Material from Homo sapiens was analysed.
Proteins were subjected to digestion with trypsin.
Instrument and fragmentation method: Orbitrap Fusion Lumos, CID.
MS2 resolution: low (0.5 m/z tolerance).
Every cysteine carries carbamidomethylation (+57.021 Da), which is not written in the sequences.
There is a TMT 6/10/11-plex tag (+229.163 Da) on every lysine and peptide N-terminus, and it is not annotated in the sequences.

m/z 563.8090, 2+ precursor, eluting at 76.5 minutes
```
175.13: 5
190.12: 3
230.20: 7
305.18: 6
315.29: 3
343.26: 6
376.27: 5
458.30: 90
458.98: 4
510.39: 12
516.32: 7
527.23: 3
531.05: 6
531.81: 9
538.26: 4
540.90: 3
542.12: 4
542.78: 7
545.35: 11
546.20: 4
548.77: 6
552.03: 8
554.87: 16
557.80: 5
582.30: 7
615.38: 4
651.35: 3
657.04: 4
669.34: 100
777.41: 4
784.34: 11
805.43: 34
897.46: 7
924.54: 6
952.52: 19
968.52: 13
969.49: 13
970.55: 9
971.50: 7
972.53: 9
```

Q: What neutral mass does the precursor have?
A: Multiplying (m/z − 1.00728) by 2 gives a neutral mass of 1125.603 Da.

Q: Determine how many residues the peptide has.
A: Residue count: 7.

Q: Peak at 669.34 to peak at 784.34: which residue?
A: Spacing 115.00 -> aspartate (D), residue mass 115.03.

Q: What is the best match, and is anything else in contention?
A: LDSPYFR - 99%

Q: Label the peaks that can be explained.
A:
ion	m/z
y1	175.13
y4	582.30
y5	669.34
y6	784.34
b1	343.26
b2	458.30
b3	545.35
b5	805.43
b6	952.52
y2-NH3	305.18
y5-H2O	651.35
b3-H2O	527.23
a1	315.29
a5	777.41
a6	924.54
precursor-H2O 2+	554.87
b3 isotope	546.20

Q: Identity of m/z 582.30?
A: Ion: y4. m/z: 582.30. Corresponds to the last 4 residues (PYFR), charge 1+.

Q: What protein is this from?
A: Fibrosin-1-like protein (FBRSL1, Q9HCM7), residues 485 to 491.

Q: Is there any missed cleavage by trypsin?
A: Missed sites: 0.